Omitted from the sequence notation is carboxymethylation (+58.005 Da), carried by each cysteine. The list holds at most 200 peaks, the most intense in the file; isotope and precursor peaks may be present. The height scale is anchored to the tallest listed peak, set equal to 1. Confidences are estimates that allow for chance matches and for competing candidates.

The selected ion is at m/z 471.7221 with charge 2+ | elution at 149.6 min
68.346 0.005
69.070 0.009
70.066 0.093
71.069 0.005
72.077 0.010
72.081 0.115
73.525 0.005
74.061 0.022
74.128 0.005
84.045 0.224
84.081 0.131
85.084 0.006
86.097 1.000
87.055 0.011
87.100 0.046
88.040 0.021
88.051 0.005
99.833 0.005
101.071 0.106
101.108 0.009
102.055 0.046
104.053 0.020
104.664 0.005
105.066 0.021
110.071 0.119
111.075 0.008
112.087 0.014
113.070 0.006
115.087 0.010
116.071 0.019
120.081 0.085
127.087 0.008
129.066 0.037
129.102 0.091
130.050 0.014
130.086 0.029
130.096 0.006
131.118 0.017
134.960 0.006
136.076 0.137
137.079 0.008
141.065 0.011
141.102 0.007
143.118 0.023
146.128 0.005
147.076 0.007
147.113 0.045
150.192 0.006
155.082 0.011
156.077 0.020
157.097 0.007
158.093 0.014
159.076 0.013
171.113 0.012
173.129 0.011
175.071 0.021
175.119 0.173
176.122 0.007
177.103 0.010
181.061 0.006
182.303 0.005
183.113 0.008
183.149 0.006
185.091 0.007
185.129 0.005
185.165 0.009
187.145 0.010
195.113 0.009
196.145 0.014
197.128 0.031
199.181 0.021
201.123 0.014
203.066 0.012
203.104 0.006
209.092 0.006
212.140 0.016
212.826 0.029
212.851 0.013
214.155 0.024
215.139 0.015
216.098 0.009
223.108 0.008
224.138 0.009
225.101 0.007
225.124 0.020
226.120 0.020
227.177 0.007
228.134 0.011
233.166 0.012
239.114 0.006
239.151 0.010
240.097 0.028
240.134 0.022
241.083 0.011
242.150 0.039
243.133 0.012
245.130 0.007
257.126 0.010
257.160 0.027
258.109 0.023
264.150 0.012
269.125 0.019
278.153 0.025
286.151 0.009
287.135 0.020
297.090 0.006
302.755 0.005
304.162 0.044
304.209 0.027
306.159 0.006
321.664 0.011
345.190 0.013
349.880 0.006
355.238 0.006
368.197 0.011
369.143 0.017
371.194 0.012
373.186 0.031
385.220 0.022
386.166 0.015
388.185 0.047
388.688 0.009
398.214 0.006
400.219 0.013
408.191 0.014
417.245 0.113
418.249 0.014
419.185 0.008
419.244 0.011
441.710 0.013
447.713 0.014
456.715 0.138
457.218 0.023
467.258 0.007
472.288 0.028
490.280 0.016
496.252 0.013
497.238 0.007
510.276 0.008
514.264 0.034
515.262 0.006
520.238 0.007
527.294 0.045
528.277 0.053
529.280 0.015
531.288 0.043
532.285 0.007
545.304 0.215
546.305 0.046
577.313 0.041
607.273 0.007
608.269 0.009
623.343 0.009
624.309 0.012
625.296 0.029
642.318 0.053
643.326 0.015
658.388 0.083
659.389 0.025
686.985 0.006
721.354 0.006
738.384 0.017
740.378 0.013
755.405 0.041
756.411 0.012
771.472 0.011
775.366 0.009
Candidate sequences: {"DSYSALMR": "confident"}
Modifications: none
Elemental formula: C39H63N11O14S
Bonds covered: 6 of 7
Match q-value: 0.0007
Protein: Plectin (PLEC, A0A5F4WBT7)
Residues: 661-668
Protein's organism: Callithrix jacchus
Residues whose order the peaks leave open: D1-S2
Labelled peaks: 86.097 Imm-L/I; 87.100 Imm-L/I isotope; 88.040 a1; 104.053 Imm-M; 112.087 Imm-R-17; 136.076 Imm-Y; 137.079 Imm-Y isotope; 158.093 y1-17; 175.071 a2; 175.119 y1; 176.122 y1 isotope; 203.066 b2; 306.159 y2; 419.244 y3; 490.280 y4; 577.313 y5; 740.378 y6

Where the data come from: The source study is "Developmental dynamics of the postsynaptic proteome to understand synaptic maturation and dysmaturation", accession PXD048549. Species in the dataset: Callithrix jacchus and Mus musculus. The sample: health: normal; time: adult; extract: postsynaptic density fraction. The protease used was trypsin. Measured on Q Exactive HF-X (HCD).